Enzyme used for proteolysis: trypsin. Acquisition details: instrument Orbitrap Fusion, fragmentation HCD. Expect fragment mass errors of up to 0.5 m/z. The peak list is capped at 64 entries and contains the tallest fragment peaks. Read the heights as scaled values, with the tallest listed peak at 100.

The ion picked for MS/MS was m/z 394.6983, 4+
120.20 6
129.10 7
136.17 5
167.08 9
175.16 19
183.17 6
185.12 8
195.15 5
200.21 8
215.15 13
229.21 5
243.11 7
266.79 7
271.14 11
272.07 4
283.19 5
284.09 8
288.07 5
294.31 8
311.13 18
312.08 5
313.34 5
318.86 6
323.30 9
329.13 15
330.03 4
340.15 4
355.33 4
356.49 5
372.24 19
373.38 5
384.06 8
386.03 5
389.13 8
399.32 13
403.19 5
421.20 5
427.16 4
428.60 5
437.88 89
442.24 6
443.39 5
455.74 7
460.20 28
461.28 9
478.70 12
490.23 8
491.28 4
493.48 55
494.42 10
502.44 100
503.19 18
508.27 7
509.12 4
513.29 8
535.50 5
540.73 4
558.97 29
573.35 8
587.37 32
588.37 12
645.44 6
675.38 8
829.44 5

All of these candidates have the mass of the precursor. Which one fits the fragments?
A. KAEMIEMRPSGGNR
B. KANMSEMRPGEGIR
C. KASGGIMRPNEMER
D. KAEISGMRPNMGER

Answer: A (KAEMIEMRPSGGNR).

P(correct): 0.99
Peak annotations: y1 175.16, b2-NH3 183.17, b2 200.21, y2-H2O 271.14, y6^2+ 294.31, b3-H2O 311.13, b3 or y3-NH3 329.13, y7^2+ 372.24, y4 403.19, y8^2+ 437.88, b4-H2O 442.24, b4 460.20, b4 M+1 461.28, y5 490.23, y9-H2O^2+ 493.48, y9^2+ 502.44, y10^2+ 558.97, b5 573.35, y6 or b10^2+ 587.37